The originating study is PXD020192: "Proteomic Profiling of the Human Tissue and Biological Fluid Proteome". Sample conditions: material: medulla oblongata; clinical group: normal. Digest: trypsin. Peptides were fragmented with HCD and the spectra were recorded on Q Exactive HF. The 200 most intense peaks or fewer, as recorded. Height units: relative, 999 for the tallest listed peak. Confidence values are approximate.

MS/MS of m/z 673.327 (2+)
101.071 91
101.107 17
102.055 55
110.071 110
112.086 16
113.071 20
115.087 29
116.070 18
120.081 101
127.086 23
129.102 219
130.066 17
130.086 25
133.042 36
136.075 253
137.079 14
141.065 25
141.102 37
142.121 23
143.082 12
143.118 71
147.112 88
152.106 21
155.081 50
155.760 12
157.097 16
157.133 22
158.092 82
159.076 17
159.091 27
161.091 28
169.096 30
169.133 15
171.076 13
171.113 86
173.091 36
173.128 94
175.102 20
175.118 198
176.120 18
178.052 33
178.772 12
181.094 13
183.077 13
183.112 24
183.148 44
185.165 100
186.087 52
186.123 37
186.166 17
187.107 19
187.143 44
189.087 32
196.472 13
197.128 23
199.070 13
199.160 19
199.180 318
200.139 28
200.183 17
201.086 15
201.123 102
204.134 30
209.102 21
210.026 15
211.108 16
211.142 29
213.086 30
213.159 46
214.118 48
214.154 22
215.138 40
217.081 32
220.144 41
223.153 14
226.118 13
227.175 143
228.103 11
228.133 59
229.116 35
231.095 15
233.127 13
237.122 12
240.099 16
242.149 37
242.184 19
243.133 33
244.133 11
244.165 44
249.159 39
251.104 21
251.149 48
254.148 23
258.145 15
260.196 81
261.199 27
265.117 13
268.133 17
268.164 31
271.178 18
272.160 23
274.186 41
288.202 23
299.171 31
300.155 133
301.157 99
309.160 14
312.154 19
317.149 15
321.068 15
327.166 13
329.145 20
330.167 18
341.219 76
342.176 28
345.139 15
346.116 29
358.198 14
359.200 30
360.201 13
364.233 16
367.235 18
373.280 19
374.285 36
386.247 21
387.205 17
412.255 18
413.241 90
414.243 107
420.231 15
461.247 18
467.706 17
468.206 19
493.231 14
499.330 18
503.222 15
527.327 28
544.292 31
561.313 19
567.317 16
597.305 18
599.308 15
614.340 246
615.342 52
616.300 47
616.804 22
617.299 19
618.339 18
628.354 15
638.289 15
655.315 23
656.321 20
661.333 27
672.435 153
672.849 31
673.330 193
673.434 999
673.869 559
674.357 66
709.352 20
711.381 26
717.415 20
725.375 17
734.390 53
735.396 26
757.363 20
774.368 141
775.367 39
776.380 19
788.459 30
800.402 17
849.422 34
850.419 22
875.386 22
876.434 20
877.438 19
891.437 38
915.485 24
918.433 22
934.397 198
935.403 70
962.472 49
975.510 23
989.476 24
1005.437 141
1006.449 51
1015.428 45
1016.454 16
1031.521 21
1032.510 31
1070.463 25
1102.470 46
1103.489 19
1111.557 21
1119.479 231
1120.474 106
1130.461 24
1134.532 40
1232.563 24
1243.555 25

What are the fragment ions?
175.118 [y1] | 274.186 [y2] | 614.340 [y5] | 774.368 [y6] | 934.397 [y7] | 467.706 [y7++] | 1005.437 [y8] | 503.222 [y8++] | 1119.479 [y9] | 1232.563 [y10] | 227.175 [b2] | 341.219 [b3] | 412.255 [b4] | 158.092 [y1-NH3] | 199.180 [a2] | 673.330 [precursor++] | 299.171 [internal LNA] | 346.116 [internal NAC(+57.02)] | 112.086 [imm R-NH3] | 133.042 [imm C(cam)] | 159.091 [imm W] | 176.120 [y1 isotope] | 200.183 [a2 isotope] | 468.206 [y7++ isotope] | 615.342 [y5 isotope] | 775.367 [y6 isotope] | 935.403 [y7 isotope] | 1120.474 [y9 isotope]

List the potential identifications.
{"LLNAC(+57.02)C(+57.02)PGWVR": 0.99}

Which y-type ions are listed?
y1, y2, y5, y6, y7, y8, y9 and y10.